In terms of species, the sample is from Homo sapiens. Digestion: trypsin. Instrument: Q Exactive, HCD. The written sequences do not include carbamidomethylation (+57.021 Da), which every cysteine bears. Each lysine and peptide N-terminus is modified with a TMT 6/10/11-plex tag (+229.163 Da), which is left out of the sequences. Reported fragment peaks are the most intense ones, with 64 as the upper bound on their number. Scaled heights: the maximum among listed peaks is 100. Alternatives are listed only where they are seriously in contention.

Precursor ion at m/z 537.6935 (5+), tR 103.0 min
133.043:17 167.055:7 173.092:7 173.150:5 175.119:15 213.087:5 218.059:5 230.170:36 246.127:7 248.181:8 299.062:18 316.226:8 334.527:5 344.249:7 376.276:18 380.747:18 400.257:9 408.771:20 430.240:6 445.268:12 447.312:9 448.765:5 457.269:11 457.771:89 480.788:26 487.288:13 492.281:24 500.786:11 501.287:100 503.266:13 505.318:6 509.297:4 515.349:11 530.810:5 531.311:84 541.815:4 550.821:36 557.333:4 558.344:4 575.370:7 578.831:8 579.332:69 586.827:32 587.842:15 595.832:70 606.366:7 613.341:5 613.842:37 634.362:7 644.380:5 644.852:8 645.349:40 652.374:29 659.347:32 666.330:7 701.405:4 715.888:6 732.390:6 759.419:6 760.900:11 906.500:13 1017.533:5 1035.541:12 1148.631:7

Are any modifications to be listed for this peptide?
Yes, the following: oxidation on M2.

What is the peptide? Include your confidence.
KM(+15.99)EDSVGCLETAEEVKR
P(correct): 90%

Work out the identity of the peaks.
imm(C(cam)) = 133.043; y1 = 175.119; tag ion = 230.170; y3²⁺ = 316.226; y4²⁺ = 380.747; y5²⁺ = 445.268; y6²⁺ = 480.788; y2-NH3 = 515.349; y7²⁺ = 531.311; y8-H2O²⁺ = 586.827; y8²⁺ = 595.832; y9²⁺ = 652.374; y10²⁺ = 732.390; y11²⁺ = 760.900

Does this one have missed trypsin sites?
Missed cleavage count: 2; located after K1 and K16.